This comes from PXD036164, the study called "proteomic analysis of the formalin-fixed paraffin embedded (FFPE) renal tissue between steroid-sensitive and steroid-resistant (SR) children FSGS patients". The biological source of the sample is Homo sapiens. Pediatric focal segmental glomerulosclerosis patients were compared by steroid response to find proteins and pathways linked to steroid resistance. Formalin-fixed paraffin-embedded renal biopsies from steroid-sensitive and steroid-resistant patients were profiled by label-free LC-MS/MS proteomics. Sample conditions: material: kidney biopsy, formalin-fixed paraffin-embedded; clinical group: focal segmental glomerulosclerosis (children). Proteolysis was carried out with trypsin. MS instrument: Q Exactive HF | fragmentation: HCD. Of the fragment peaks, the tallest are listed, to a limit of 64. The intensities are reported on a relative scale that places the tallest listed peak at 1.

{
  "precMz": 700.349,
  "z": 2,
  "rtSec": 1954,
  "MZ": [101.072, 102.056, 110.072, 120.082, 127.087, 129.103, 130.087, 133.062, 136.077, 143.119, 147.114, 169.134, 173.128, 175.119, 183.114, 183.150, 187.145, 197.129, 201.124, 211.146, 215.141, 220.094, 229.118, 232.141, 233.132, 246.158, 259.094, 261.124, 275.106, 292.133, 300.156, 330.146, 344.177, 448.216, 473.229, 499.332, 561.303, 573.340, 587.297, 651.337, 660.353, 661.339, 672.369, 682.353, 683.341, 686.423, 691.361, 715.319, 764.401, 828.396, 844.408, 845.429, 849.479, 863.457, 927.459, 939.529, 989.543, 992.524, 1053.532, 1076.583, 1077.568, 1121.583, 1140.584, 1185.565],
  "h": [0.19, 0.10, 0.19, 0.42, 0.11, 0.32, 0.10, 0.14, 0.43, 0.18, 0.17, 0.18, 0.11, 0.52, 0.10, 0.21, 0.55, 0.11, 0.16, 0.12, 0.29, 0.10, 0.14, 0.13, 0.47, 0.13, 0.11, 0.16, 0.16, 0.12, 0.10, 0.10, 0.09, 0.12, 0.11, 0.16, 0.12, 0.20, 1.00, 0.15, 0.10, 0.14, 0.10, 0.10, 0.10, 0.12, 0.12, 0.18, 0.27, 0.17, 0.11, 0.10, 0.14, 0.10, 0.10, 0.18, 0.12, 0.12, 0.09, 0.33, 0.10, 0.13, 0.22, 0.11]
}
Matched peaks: 175.12: y(1)+, 715.32: y(5)+, 828.40: y(6)+, 927.46: y(7)+, 1185.57: y(9)+, 215.14: b(2)+, 344.18: b(3)+, 473.23: b(4)+, 764.40: y(6)-CH4SO+, 197.13: b(2)-H2O+, 187.15: a(2)+, 102.06: immonium E, 136.08: immonium Y
What it could be:
  TLQ(deam)EVLTM(ox)EYR (prob. 99%)
Mods: deamidation on Q3 and oxidation on M8; Matched intensity: 26%; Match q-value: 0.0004; From protein: 3-hydroxyisobutyryl-CoA hydrolase, mitochondrial (HIBCH, Q6NVY1); Location: 321-331; Protein's organism: Homo sapiens